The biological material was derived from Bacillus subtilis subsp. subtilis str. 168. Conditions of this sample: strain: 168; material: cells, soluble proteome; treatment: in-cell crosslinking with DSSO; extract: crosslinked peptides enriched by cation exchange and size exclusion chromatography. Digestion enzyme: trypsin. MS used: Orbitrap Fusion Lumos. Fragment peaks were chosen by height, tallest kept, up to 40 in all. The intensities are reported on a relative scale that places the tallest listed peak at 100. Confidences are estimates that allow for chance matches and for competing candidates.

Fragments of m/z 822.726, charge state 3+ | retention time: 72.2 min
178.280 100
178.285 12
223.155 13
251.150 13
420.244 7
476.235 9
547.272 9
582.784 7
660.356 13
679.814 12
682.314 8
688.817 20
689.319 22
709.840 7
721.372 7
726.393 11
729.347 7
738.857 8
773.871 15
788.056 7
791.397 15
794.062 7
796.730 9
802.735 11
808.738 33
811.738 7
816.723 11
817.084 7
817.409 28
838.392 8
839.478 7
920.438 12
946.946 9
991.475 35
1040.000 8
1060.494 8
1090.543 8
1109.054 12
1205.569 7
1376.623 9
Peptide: TGTQSVDRESLSDVAEMLAEAEK (very high, 99%)
Modifications: none
Chemical formula: C100H168N28O42S
Monoisotopic mass: 2465.1592 Da
Intensity explained: 43%
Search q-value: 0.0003
Organism: Bacillus subtilis
Peak assignments: y(4) = 476.24 | y(5) = 547.27 | y(6) = 660.36 | y(7) = 791.40 | y(8) = 920.44 | y(9) = 991.48 | y(10) = 1090.54 | y(11) = 1205.57 | y(17)^2+ = 946.95 | y(19)^2+ = 1040.00 | b(13) = 1376.62 | b(13)^2+ = 688.82 | b(15)^2+ = 773.87 | b(16)^2+ = 838.39 | b(20)^2+ = 1060.49 | b(13)-H2O^2+ = 679.81 | b(14)-H2O^2+ = 729.35 | parent-H2O^3+ = 816.72 | b(13)^2+ 13C = 689.32